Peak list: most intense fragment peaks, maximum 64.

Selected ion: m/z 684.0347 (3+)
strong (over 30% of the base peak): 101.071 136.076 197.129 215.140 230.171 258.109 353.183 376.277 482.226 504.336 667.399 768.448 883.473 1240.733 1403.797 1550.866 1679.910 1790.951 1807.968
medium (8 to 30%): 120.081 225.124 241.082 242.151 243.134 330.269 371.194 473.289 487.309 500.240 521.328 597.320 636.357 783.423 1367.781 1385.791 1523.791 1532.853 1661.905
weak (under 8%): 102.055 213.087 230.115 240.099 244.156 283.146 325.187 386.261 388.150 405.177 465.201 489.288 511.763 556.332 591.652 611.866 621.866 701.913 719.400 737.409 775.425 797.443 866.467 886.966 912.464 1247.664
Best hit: ELQEFYK[TMT6plex]DTYQK[TMT6plex] (almost certain)
PTMs: a TMT 6/10/11-plex tag on K7 and a TMT 6/10/11-plex tag on K12
Elemental formula: C89[13C]8H146N18[15N]2O28
Backbone bonds with an ion: 10 of 11
Organism: Mus musculus
Observed mass: 2049.082 Da
Residues the ladder does not order: E1-L2
Identified fragments: 101.071 = imm Q, 102.055 = a1, 120.081 = imm F, 136.076 = imm Y, 215.140 = a2, 225.124 = b2-H2O, 230.115 = internal QE-CO, 230.171 = tag ion, 240.099 = internal QE-H2O, 242.151 = internal LQ, 243.134 = b2, 244.156 = y2-NH3^2, 258.109 = internal QE, 353.183 = b3-H2O, 371.194 = b3, 376.277 = y1, 405.177 = internal QEF, 482.226 = b4-H2O, 487.309 = y2-NH3, 500.240 = b4, 504.336 = y2, 521.328 = internal YK[TMT6plex], 611.866 = y6-H2O^2, 636.357 = internal YK[TMT6plex]D, 667.399 = y3, 737.409 = internal YK[TMT6plex]DT, 768.448 = y4, 783.423 = internal FYK[TMT6plex]D, 797.443 = internal EFYK[TMT6plex], 883.473 = y5, 1240.733 = y6, 1385.791 = y7-H2O, 1403.797 = y7, 1532.853 = y8-H2O, 1550.866 = y8, 1661.905 = y9-H2O, 1679.910 = y9, 1790.951 = y10-NH3, 1807.968 = y10

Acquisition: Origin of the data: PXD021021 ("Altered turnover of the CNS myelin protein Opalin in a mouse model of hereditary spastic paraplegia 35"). The analysed material came from Mus musculus. Sample details: material: brain myelin; mixed conditions: wild type and FA2H knockout at 6, 13 and 17 months. Proteolysis: trypsin. Spectra were acquired on LTQ Orbitrap Velos. The peak lists were processed by MaxQuant, which moves fragments of known charge to their 1+ m/z.